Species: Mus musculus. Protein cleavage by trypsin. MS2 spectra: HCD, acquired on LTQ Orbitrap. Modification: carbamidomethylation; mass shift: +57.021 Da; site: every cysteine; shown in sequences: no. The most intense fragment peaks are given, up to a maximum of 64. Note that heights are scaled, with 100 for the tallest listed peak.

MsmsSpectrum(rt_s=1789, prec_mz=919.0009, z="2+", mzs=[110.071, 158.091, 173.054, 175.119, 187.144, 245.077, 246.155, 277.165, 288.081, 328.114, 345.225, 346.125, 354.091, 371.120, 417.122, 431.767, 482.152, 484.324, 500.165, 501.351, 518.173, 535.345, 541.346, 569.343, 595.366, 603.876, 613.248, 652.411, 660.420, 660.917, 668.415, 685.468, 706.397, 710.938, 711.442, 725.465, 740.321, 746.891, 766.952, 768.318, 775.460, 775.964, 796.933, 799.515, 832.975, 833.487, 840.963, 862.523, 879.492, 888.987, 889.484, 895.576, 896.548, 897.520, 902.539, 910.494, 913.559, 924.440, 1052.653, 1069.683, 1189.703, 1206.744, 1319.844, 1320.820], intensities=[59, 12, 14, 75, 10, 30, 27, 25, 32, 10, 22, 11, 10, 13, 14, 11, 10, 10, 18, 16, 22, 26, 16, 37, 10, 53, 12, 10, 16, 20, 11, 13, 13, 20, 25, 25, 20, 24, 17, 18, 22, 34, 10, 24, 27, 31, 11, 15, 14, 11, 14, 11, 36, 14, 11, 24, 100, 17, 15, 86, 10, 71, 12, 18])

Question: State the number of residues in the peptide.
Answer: 16 residues.

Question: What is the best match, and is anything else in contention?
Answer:
  GDDETLHK[Dimethyl]NNALK[Dimethyl]VAR (prob. 90%)

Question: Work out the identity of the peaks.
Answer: 913.559 -> y8 | 1069.683 -> y9 | 175.119 -> y1 | 1206.744 -> y10 | 110.071 -> imm(H) | 603.876 -> y10(2+) | 775.964 -> y13(2+) iso1 | 288.081 -> b3 | 245.077 -> internal DE | 832.975 -> y14(2+) | 246.155 -> y2 | 535.345 -> y9(2+) | 711.442 -> y12(2+) iso1 | 746.891 -> b13(2+) | 799.515 -> y7 | 910.494 -> precursor-17(2+) | 775.460 -> y13(2+) | 345.225 -> y3 | 518.173 -> b5 | 660.917 -> y11(2+) iso1 | 740.321 -> a7 | 710.938 -> y12(2+) | 768.318 -> b7 | 500.165 -> b5-18 | 766.952 -> y13-17(2+) | 924.440 -> b8 | 660.420 -> y11(2+) | 501.351 -> y4 | 1052.653 -> y9-17 | 417.122 -> b4 | 173.054 -> b2 | 685.468 -> y6 | 158.091 -> y1-17 | 613.248 -> b6-18 | 1319.844 -> y11 | 346.125 -> internal DET | 1189.703 -> y10-17 | 328.114 -> internal DET-18 | 595.366 -> y10-17(2+) | 484.324 -> y4-17

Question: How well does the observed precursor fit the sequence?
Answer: We calculate m/z 919.0000, so the error is +1.0 ppm.

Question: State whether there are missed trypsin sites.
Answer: No.

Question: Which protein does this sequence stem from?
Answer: Myosin-10 (Myh10, Q61879), residues 1099 to 1114.

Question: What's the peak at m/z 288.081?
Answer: The peak at m/z 288.081 belongs to b3, i.e. the first 3 residues (GDD), charge 1+.